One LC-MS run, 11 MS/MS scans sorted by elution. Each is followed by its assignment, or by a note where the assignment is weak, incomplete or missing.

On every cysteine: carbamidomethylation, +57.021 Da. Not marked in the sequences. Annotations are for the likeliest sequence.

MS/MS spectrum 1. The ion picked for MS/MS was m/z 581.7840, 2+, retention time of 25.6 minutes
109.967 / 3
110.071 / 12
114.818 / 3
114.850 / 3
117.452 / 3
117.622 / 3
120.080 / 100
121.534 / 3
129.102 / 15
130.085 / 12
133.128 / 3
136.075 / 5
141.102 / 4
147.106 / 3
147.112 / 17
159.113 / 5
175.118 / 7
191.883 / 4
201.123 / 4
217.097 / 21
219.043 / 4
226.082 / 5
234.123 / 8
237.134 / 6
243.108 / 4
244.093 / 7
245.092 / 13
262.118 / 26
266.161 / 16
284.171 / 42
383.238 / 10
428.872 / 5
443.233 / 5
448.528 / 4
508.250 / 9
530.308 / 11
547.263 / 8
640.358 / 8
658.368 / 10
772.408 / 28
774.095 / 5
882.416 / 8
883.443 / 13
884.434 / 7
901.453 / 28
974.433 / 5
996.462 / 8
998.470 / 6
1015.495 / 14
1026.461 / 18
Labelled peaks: 147.11 is y1 | 284.17 is y2 | 383.24 is y3 | 530.31 is y4 | 658.37 is y5 | 772.41 is y6 | 901.45 is y7 | 1015.50 is y8 | 508.25 is y8^2 | 262.12 is b2 | 129.10 is y1-H2O | 130.09 is y1-NH3 | 266.16 is y2-H2O | 883.44 is y7-H2O | 998.47 is y8-NH3 | 245.09 is b2-NH3 | 234.12 is a2 | 226.08 is internal NE-H2O | 237.13 is internal VH | 243.11 is internal NQ | 244.09 is internal NE | 110.07 is immonium H | 120.08 is immonium F
Proposed sequence: FNENQFVHK [99%]

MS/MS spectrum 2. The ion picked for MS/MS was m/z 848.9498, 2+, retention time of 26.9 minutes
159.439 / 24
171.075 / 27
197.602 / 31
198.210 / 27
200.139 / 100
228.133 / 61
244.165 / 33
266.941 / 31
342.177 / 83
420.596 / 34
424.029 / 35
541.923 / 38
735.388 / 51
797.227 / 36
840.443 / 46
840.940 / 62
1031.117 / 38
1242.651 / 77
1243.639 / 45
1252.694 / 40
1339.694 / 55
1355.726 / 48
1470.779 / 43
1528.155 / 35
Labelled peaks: 244.17 is y2 | 1242.65 is y11 | 1355.73 is y12 | 735.39 is y13^2 | 228.13 is b2 | 342.18 is b3 | 1339.69 is b12 | 200.14 is a2 | 840.44 is parent-NH3^2 | 840.94 is parent-NH3^2 iso1
Proposed sequence: NINLGVDVDRKDNPK [90%]

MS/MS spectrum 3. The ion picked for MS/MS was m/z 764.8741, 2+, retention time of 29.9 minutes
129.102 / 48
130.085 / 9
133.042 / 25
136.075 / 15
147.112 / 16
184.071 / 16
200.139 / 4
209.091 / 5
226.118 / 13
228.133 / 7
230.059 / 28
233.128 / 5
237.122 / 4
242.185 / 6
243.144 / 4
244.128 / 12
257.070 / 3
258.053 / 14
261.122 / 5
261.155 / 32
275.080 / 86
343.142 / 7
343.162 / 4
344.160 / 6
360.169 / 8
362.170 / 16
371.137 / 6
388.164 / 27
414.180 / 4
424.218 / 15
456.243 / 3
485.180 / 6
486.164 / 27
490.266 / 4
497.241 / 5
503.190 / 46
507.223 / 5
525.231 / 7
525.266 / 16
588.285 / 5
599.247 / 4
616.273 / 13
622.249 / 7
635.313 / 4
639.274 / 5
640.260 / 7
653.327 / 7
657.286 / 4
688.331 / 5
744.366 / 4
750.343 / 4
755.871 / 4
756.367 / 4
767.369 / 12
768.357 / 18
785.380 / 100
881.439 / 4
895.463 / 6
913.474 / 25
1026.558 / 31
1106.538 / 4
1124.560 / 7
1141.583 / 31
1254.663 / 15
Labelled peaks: 147.11 is y1 | 261.16 is y2 | 424.22 is y3 | 525.27 is y4 | 688.33 is y5 | 785.38 is y6 | 913.47 is y7 | 1026.56 is y8 | 1141.58 is y9 | 1254.66 is y10 | 275.08 is b2 | 388.16 is b3 | 503.19 is b4 | 616.27 is b5 | 744.37 is b6 | 129.10 is y1-H2O | 130.09 is y1-NH3 | 243.14 is y2-H2O | 244.13 is y2-NH3 | 767.37 is y6-H2O | 768.36 is y6-NH3 | 895.46 is y7-H2O | 1124.56 is y9-NH3 | 257.07 is b2-H2O | 258.05 is b2-NH3 | 371.14 is b3-NH3 | 485.18 is b4-H2O | 486.16 is b4-NH3 | 599.25 is b5-NH3 | 133.04 is a1 | 360.17 is a3 | 755.87 is parent-H2O^2 | 756.37 is parent-NH3^2 | 200.14 is internal NL-CO | 228.13 is internal NL | 233.13 is internal PY-CO | 242.19 is internal LK | 261.12 is internal PY | 343.16 is internal NLD | 344.16 is internal PYT-H2O | 362.17 is internal PYT | 456.24 is internal NLDL | 490.27 is internal KPYT | 525.23 is internal PYTY | 639.27 is internal PYTYN | 136.08 is immonium Y
Proposed sequence: CNLDLKPYTYNK [99%]

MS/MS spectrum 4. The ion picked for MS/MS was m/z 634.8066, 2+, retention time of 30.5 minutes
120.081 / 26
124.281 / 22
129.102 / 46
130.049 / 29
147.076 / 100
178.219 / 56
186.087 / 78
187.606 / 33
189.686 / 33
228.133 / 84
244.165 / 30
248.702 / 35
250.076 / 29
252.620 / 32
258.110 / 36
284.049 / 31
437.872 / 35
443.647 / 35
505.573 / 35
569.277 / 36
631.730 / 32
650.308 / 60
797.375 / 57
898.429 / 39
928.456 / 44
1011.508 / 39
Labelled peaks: 650.31 is y6 | 797.38 is y7 | 898.43 is y8 | 1011.51 is y9 | 258.11 is b2 | 120.08 is immonium F
Proposed sequence: QELTFGTSETR [90%]

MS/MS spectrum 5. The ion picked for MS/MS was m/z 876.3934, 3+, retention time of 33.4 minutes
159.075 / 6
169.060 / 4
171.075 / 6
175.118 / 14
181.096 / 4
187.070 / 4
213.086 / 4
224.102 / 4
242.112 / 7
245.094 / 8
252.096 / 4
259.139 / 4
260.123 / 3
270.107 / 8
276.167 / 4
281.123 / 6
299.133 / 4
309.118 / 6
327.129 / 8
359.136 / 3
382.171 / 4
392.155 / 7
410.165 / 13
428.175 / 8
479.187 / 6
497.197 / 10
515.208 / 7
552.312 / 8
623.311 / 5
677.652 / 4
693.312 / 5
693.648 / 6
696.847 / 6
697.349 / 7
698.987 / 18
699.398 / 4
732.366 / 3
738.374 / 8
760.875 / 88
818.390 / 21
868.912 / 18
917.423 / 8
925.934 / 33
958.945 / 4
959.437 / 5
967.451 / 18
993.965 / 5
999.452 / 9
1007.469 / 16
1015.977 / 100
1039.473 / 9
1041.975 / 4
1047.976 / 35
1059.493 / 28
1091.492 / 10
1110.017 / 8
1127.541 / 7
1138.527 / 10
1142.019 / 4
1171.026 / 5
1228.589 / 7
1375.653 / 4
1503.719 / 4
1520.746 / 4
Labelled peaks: 175.12 is y1 | 276.17 is y2 | 552.31 is y4 | 738.37 is y6 | 623.31 is y10^2 | 696.85 is y11^2 | 732.37 is y12^2 | 1520.75 is y13 | 760.88 is y13^2 | 818.39 is y14^2 | 868.91 is y15^2 | 925.93 is y16^2 | 999.45 is y17^2 | 1047.98 is y18^2 | 1091.49 is y19^2 | 1142.02 is y20^2 | 187.07 is b2 | 259.14 is y2-NH3 | 1127.54 is y9-NH3 | 1228.59 is y10-NH3 | 1375.65 is y11-NH3 | 1503.72 is y13-NH3 | 917.42 is y16-NH3^2 | 967.45 is y17-CH4SO^2 | 1015.98 is y18-CH4SO^2 | 1039.47 is y18-NH3^2 | 1059.49 is y19-CH4SO^2 | 1110.02 is y20-CH4SO^2 | 169.06 is b2-H2O | 270.11 is b3-H2O | 327.13 is b4-H2O | 428.18 is b5-H2O | 515.21 is b6-H2O | 159.08 is a2 | 260.12 is a3 | 245.09 is internal PM(ox) | 359.14 is internal PM(ox)N | 697.35 is y11^2 iso1
Proposed sequence: EGTGTSPM(ox)NTDGAFTSYRGEYLTR [99%]

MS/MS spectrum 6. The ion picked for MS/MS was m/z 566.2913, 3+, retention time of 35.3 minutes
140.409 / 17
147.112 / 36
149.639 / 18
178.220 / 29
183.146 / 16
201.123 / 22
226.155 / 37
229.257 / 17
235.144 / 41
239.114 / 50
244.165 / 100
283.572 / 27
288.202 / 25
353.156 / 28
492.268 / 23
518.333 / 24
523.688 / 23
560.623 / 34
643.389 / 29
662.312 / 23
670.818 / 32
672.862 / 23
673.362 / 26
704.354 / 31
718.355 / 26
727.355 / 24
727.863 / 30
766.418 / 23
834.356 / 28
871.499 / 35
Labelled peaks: 147.11 is y1 | 244.17 is y2 | 672.86 is y11^2 | 239.11 is b2 | 353.16 is b3 | 670.82 is b11^2 | 727.36 is b12^2 | 226.16 is y2-H2O | 718.36 is b12-H2O^2 | 673.36 is y11^2 iso1 | 727.86 is b12^2 iso1
Proposed sequence: HTNPDYDLDRLLPK [90%]

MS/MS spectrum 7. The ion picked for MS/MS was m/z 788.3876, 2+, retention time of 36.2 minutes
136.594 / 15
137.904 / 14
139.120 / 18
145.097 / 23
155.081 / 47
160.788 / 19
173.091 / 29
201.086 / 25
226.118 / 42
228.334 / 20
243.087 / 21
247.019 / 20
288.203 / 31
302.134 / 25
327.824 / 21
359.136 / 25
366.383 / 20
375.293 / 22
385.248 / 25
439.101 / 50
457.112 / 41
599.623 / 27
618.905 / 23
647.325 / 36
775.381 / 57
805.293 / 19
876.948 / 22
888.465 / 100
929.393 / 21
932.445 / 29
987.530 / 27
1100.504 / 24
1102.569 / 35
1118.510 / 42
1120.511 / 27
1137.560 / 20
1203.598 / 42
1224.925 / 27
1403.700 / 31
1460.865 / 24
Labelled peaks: 647.33 is y5 | 775.38 is y6 | 888.47 is y7 | 987.53 is y8 | 1102.57 is y9 | 1203.60 is y10 | 1403.70 is y12 | 173.09 is b2 | 155.08 is b2-H2O | 226.12 is b3-H2O | 145.10 is a2 | 302.13 is internal TAE
Proposed sequence: ATAETDVIQEEIEK [99%]

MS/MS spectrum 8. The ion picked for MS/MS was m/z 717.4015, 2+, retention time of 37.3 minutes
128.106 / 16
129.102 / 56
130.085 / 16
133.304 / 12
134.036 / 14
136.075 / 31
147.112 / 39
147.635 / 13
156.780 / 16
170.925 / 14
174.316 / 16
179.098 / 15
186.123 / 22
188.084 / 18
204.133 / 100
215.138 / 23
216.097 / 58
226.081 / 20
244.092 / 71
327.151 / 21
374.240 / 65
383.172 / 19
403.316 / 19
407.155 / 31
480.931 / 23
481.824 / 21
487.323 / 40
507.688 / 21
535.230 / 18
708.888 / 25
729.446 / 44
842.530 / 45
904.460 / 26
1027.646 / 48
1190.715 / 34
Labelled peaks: 147.11 is y1 | 204.13 is y2 | 374.24 is y4 | 487.32 is y5 | 729.45 is y7 | 842.53 is y8 | 1027.65 is y10 | 1190.72 is y11 | 244.09 is b2 | 407.16 is b3 | 129.10 is y1-H2O | 130.09 is y1-NH3 | 186.12 is y2-H2O | 226.08 is b2-H2O | 216.10 is a2 | 708.89 is parent-NH3^2 | 136.08 is immonium Y
Proposed sequence: NEYGKLEILGIGK [99%]

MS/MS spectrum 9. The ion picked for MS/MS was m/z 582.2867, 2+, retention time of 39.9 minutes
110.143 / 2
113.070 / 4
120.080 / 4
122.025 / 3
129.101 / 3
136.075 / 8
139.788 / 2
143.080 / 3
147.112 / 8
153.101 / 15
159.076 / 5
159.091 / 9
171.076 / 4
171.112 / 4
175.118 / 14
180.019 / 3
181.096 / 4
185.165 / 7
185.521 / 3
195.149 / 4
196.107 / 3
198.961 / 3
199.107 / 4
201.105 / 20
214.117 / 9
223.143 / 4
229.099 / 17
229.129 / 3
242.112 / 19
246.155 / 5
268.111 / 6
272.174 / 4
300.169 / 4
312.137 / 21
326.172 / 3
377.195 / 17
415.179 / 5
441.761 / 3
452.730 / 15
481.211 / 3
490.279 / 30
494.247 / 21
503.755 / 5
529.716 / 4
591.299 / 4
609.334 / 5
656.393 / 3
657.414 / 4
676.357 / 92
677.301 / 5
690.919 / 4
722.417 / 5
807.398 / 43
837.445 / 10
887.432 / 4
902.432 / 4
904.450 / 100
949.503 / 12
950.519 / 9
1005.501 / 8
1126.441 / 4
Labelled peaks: 175.12 is y1 | 246.16 is y2 | 377.20 is y3 | 490.28 is y4 | 676.36 is y5 | 807.40 is y6 | 904.45 is y7 | 452.73 is y7^2 | 1005.50 is y8 | 159.08 is b2 | 229.13 is y2-NH3 | 494.25 is y8-H2O^2 | 242.11 is b3-H2O | 171.11 is internal TP-CO | 181.10 is internal TP-H2O | 199.11 is internal TP | 201.11 is internal PM-CO | 229.10 is internal PM | 272.17 is internal WL-CO | 300.17 is internal WL | 415.18 is internal PMW | 159.09 is immonium W
Proposed sequence: ASTPMWLMAR [99%]

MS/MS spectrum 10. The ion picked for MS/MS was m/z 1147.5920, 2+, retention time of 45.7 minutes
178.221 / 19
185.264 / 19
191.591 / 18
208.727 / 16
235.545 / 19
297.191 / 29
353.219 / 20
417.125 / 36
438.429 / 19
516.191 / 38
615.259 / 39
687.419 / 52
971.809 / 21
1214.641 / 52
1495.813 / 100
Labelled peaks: 687.42 is y6 | 1214.64 is y11 | 1495.81 is y14 | 417.13 is b4 | 516.19 is b5 | 615.26 is b6 | 297.19 is internal PAK | 353.22 is internal IAPA
Proposed sequence: DGEDVVIAPAIPDSDIPAKFPK [90%]

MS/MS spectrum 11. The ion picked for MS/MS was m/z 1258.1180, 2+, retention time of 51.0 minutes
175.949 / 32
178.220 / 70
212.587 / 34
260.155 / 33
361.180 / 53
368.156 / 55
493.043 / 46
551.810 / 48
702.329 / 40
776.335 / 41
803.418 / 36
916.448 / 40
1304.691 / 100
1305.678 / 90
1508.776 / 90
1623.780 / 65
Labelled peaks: 361.18 is y3 | 803.42 is y7 | 1304.69 is y11 | 1508.78 is y13 | 1623.78 is y14 | 368.16 is b4-NH3 | 776.34 is b7-NH3
Proposed sequence: QANAFNFVDGFPEKFETLVGER [60%]

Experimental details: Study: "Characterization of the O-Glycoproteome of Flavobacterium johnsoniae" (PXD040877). The origin of the sample is Flavobacterium johnsoniae UW101. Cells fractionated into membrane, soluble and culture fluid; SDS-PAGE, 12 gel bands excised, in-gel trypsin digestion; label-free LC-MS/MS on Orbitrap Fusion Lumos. The sample: strain: UW101; extract: SDS-PAGE gel bands, trypsin digest. Digestion protease: trypsin. Data were collected on Orbitrap Fusion Lumos.